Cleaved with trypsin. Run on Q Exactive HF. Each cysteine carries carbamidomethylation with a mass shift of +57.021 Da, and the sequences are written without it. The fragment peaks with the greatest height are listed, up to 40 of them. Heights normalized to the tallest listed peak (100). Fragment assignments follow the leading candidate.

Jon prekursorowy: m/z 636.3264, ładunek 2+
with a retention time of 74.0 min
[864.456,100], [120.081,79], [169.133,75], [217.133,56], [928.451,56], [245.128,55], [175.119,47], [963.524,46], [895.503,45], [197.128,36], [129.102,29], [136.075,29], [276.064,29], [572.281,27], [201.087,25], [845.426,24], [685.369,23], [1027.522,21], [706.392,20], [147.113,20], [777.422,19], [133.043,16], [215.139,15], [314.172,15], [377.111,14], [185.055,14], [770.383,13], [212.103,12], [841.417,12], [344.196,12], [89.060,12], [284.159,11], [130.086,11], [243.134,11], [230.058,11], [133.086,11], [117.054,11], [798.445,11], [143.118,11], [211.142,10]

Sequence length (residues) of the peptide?
11 residues in total.

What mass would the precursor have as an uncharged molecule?
1270.638 Da, i.e. (m/z − 1.00728) × 2.

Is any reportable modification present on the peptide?
Reportable modification: yes; oxidation on M8.

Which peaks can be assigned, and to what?
175.119 is y1 +R, 770.383 is y6, 841.417 is y7 +A, 928.451 is y8 +S, 1027.522 is y9 +V, 245.128 is b2 +FP, 344.196 is b3 +V, 706.392 is y6-CH4SO, 777.422 is y7-CH4SO, 864.456 is y8-CH4SO, 963.524 is y9-CH4SO, 217.133 is a2, 284.159 is int(PVS), 120.081 is immonium F, 136.075 is immonium Y

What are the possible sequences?
FPVSATAM(ox)LYR
P(correct): 0.99

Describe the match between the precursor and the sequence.
Calculated m/z: 636.3263; error: +0.2 ppm.

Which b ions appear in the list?
b2 and b3.

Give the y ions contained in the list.
y1, y6, y7, y8 and y9.